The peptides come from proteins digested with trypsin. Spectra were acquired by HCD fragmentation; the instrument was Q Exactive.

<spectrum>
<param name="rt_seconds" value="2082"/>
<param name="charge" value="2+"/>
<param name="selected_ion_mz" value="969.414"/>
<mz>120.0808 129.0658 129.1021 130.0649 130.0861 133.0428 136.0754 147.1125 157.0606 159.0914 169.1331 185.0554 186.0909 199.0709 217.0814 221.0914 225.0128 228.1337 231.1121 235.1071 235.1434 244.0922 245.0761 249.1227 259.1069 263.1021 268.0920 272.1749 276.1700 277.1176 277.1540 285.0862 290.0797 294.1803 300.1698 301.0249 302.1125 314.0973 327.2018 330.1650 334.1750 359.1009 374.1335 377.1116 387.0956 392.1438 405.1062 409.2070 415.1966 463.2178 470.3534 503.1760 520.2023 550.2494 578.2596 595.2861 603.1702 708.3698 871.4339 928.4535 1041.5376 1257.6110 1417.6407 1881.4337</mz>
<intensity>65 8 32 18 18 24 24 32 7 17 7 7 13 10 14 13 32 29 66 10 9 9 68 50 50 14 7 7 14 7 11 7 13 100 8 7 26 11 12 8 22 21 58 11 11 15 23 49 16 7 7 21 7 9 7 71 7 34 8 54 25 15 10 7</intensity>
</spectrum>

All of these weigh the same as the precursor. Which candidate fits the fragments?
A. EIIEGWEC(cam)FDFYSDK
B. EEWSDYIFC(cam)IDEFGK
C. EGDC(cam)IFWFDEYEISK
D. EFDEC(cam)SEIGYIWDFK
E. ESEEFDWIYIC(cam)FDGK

Select D (EFDEC(cam)SEIGYIWDFK).

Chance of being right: 99%
Annotation: 120.0808: F immonium | 129.1021: y1-H2O | 130.0861: y1-NH3 | 133.0428: C(cam) immonium | 136.0754: Y immonium | 147.1125: y1 | 159.0914: W immonium | 199.0709: internal-SE-H2O | 217.0814: internal-SE | 221.0914: internal-GY | 235.1071: internal-FD-CO | 245.0761: internal-DE | 249.1227: a2 | 259.1069: b2-H2O | 263.1021: internal-FD | 272.1749: internal-IW-CO | 276.1700: y2-H2O | 277.1176: b2 | 277.1540: y2-NH3 | 290.0797: internal-EC(cam) | 294.1803: y2 | 300.1698: internal-IW | 302.1125: internal-WD | 330.1650: internal-SEI | 334.1750: internal-IGY | 359.1009: internal-EC(cam)S-H2O | 374.1335: b3-H2O | 377.1116: internal-EC(cam)S | 387.0956: internal-DEC(cam)-H2O | 392.1438: b3 | 405.1062: internal-DEC(cam) | 409.2070: y3 | 415.1966: internal-IWD | 463.2178: internal-EIGY | 503.1760: b4-H2O | 578.2596: y4-NH3 | 595.2861: y4 | 708.3698: y5 | 871.4339: y6 | 928.4535: y7 | 1041.5376: y8 | 1257.6110: y10 | 1417.6407: y11